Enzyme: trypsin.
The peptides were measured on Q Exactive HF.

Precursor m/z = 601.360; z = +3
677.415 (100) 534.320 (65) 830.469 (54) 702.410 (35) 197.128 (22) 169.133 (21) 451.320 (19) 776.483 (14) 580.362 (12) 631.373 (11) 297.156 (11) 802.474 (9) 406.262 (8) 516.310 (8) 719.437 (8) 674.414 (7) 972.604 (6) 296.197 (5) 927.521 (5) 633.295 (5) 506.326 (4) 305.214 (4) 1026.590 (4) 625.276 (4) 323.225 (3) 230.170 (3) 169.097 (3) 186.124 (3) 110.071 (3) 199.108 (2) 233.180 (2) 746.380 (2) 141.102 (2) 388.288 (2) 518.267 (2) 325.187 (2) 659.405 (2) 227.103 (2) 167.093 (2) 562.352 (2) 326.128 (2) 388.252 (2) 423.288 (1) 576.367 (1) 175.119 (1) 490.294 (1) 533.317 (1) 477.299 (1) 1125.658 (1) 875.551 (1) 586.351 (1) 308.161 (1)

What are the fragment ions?
451.32  y1
580.36  y2
677.42  y3
776.48  y4
875.55  y5
972.60  y6
586.35  y8^2
406.26  b1
534.32  b2
631.37  b3
702.41  b4
830.47  b5
927.52  b6
1026.59  b7
1125.66  b8
562.35  y2-H2O
659.41  y3-H2O
516.31  b2-H2O
506.33  a2
674.41  a4
802.47  a5
141.10  int(PA-CO)
169.10  int(PA)
169.13  int(PV-CO)
197.13  int(PV)
199.11  int(PE-CO)
227.10  int(PE)
296.20  int(PVV)
297.16  int(QPA)
325.19  int(QPV)
305.21  tag ion

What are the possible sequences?
(tmtpro)-TQPAQPVVPEK(tmtpro)
Confidence in the match: very high, 99%
Next best: none

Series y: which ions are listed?
y1, y2, y3, y4, y5, y6 and y8.